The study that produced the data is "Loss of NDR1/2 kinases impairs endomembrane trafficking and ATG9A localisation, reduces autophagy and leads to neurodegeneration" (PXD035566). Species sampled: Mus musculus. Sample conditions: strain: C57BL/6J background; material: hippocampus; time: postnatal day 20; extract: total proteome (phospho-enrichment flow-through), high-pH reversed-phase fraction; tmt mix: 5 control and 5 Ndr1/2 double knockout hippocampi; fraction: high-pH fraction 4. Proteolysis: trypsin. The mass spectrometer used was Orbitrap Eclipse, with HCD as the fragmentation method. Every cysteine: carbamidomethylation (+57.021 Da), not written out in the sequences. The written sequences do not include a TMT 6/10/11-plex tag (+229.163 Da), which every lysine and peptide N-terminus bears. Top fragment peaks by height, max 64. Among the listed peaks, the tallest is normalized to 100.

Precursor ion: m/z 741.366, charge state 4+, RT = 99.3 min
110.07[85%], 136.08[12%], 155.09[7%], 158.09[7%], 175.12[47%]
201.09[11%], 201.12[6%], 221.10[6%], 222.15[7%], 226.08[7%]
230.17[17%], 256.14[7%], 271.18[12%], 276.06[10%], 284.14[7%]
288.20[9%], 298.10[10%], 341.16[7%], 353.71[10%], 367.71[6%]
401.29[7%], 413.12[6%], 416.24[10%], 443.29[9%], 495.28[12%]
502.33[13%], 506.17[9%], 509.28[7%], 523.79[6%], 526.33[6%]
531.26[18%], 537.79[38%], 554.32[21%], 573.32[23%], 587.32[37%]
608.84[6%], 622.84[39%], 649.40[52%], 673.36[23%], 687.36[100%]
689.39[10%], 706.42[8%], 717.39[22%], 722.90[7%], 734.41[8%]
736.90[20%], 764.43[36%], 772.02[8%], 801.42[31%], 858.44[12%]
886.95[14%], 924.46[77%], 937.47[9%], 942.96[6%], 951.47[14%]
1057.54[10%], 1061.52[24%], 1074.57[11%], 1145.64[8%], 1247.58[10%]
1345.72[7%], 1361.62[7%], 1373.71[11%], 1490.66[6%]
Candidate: GRQYPWGVAEVENGEHCDFTILR (confident)
Mods: only the fixed ones; Formula: C128[13C]4H197N36[15N]O39S; Bond coverage: 20 of 22; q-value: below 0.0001; Source protein: Septin-7 (Septin7, O55131); Residues: 263-285; Observed mass: 2961.435 Da; Order not fixed by the main ion series: G1-R2, Q3-Y4
Assigned peaks:
687.36,b10++
110.07,imm(H)
924.46,y7
649.40,y5
175.12,y1
622.84,b9++
537.79,b7++
587.32,b8++
764.43,y6
801.42,b12++
1061.52,y8
717.39,b4-NH3
554.32,b3-NH3
736.90,b11++
531.26,y8++
230.17,tag ion
951.47,b15++
886.95,b14++
502.33,y4
858.44,b13++
271.18,y2-NH3
136.08,imm(Y)
1074.57,b7
1373.71,b10
201.09,int(AE)
1057.54,b7-NH3
276.06,int(CD)
1247.58,y10
416.24,b5++
298.10,int(HC)
443.29,b2
288.20,y2
734.41,b4
772.02,b18+++
706.42,a4
509.28,b6++
222.15,b2++
341.16,int(PWG)
1345.72,a10
1361.62,y11
256.14,int(PW-CO)
401.29,y3
284.14,int(PW)
158.09,y1-NH3
413.12,int(HCD)
942.96,b15-NH3++
1490.66,y12
367.71,b4++